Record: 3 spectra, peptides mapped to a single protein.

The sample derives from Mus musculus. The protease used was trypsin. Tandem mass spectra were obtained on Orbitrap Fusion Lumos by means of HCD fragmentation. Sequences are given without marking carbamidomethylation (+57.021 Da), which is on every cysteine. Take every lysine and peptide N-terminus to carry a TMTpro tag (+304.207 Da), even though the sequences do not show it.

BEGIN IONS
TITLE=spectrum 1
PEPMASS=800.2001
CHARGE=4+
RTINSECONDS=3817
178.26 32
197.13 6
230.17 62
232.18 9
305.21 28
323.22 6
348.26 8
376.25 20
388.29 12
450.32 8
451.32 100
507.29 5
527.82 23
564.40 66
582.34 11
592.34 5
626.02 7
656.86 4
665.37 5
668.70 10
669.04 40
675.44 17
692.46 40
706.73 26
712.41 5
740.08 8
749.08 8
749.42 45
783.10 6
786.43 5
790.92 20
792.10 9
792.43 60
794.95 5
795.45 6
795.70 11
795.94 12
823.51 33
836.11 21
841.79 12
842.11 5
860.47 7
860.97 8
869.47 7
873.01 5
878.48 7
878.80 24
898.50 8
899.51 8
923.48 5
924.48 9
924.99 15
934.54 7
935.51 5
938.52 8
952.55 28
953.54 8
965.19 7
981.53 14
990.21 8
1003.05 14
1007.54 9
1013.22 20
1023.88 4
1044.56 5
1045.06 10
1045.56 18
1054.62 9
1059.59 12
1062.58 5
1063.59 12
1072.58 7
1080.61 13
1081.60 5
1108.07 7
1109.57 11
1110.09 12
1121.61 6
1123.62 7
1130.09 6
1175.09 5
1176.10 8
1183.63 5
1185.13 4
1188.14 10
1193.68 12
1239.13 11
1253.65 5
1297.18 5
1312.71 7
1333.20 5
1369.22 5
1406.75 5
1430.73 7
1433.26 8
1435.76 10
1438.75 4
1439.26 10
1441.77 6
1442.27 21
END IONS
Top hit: AMKDEEKMELQEMQLK
Confidence: 99%
Explained peaks: cleaved tag 305.21, a1 348.26, b1 376.25, y1 451.32, b2 507.29, b4^2+ 527.82, y2 564.40, b7^3+ 582.34, b5^2+ 592.34, b8^3+ 626.02, b6^2+ 656.86, b9^3+ 669.04, y3-NH3 675.44, y3 692.46, b10^3+ 706.73, b11^3+ 749.42, b12^3+ 792.43, prec-H2O^4+ 795.70, prec-NH3^4+ 795.94, y4 823.51, b13^3+ 836.11, b7^2+ 873.01, b14^3+ 878.80, y5-H2O 934.54, y5-NH3 935.51, b8^2+ 938.52, y5 952.55, b9^2+ 1003.05, b4 1054.62, b10^2+ 1059.59, y6-NH3 1063.59, y12^2+ 1072.58, y6 1080.61, b11^2+ 1123.62, y13^2+ 1130.09, b12^2+ 1188.14, y7 1193.68, b13^2+ 1253.65, b6 1312.71, y9-H2O 1435.76

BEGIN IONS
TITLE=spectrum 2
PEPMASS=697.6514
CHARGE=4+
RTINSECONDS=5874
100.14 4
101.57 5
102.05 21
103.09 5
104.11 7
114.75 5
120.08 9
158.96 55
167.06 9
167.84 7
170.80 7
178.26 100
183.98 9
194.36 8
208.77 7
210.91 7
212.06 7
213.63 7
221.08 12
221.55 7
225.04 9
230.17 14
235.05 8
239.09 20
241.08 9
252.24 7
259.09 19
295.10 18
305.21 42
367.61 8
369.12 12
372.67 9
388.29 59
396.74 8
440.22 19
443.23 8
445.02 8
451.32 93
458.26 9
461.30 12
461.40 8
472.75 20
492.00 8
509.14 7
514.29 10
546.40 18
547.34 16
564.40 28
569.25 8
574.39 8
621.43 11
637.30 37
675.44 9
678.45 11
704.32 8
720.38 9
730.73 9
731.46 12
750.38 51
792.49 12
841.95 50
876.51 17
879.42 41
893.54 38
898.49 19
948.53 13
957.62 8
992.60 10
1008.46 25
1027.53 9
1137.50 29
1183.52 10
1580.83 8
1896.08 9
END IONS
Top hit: CGDLEEELKIVTNNLK
Confidence: 99%
Explained peaks: imm E 102.05, cleaved tag 305.21, internal-TNNL 443.23, y1 451.32, y2-H2O 546.40, y2 564.40, b3 637.30, internal-ELK 675.44, y3 678.45, b4 750.38, y4 792.49, b9^2+ 841.95, y5-NH3 876.51, b5 879.42, y5 893.54, b10^2+ 898.49, y6 992.60, b6 1008.46, b7 1137.50

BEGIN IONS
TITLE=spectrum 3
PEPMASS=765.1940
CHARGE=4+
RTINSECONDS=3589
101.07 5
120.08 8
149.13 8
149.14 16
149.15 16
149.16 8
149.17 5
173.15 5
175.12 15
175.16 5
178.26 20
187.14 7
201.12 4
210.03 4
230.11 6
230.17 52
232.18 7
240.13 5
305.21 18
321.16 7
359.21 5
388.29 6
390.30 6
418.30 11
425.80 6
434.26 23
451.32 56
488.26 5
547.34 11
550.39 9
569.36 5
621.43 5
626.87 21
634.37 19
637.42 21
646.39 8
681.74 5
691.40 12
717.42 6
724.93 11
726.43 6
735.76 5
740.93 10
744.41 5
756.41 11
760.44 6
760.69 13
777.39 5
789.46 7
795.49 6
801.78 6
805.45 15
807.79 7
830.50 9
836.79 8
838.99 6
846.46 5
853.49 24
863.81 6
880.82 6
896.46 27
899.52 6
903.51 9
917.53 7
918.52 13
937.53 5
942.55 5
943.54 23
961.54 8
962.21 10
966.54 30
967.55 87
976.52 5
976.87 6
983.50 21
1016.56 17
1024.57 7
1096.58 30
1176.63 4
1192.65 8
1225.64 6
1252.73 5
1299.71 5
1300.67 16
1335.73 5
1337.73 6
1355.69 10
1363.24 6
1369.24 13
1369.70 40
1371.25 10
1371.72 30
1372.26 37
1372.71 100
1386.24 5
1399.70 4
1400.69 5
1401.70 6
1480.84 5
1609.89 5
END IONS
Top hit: LKGTEDEVEKYSESVK
Confidence: 99%
Explained peaks: cleaved tag 305.21, a1 390.30, b1 418.30, b2^2+ 425.80, y1 451.32, y2 550.39, b5^2+ 569.36, b6^2+ 626.87, y3 637.42, b7^2+ 691.40, y7^2+ 724.93, b11^3+ 735.76, b8^2+ 740.93, prec-H2O^4+ 760.69, y8^2+ 789.46, b9^2+ 805.45, b13^3+ 807.79, b14^3+ 836.79, y9^2+ 838.99, y5 853.49, y15^3+ 880.82, y10^2+ 903.51, y6 1016.56, b6 1252.73, b8 1480.84, b9 1609.89

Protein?
Tropomyosin beta chain (Tpm2, P58774).

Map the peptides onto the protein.
LKGTEDEVEKYSESVK (50-65), AMKDEEKMELQEMQLK (134-149), CGDLEEELKIVTNNLK (190-205).

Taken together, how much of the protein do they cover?
They cover 48 of 284 residues (17%).